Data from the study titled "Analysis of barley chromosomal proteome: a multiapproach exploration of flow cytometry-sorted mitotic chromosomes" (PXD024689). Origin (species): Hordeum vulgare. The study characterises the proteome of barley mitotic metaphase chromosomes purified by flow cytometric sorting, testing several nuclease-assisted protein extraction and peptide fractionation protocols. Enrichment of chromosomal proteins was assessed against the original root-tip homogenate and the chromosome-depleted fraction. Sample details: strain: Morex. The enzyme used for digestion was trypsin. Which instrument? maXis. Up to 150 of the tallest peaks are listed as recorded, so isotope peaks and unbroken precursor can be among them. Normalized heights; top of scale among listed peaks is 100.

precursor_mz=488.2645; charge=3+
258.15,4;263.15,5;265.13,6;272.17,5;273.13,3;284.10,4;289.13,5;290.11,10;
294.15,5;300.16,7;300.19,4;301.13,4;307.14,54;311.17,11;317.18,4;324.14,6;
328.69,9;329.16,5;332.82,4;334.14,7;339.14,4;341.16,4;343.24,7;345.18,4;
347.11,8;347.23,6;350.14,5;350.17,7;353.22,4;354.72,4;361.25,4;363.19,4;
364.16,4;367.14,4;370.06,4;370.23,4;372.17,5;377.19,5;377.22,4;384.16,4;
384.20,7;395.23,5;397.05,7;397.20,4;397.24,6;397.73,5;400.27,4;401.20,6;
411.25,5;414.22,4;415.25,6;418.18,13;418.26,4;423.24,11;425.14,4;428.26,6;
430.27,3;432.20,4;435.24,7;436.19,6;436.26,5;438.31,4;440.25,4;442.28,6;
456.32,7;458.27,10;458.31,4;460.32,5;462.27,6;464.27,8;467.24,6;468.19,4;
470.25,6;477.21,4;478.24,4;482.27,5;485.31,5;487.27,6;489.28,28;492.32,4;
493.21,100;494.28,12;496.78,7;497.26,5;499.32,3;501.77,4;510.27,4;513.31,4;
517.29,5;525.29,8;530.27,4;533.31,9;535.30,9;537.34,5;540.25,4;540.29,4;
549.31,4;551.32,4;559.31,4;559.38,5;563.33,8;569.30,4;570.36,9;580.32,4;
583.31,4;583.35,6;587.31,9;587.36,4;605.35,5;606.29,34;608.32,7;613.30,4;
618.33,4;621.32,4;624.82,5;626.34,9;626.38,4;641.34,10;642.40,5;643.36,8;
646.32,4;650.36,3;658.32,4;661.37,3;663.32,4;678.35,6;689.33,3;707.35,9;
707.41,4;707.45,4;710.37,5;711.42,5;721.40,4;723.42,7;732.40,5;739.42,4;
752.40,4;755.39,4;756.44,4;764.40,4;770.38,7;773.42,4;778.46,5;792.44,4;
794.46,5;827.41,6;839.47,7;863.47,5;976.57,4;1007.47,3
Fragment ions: 307.14: y2 | 436.19: y3 | 493.21: y4 | 606.29: y5 | 707.35: y6 | 1007.47: y8 | 624.82: y10++ | 343.24: b3 | 456.32: b4 | 642.40: b5 | 756.44: b6 | 289.13: y2-H2O | 290.11: y2-NH3 | 418.18: y3-H2O | 689.33: y6-H2O | 345.18: y6-H2O++ | 438.31: b4-H2O | 739.42: b6-NH3 | 839.47: b7-H2O | 482.27: precursor-H2O+++ | 347.11: GEC(cam) internal | 414.22: LWN internal | 428.26: KLW internal
Proposed peptide: TIKLWNTLGEC(cam)K
Assignment confidence: 0.99
Theoretical neutral mass: 1461.7650 Da
Intensity explained: 31%
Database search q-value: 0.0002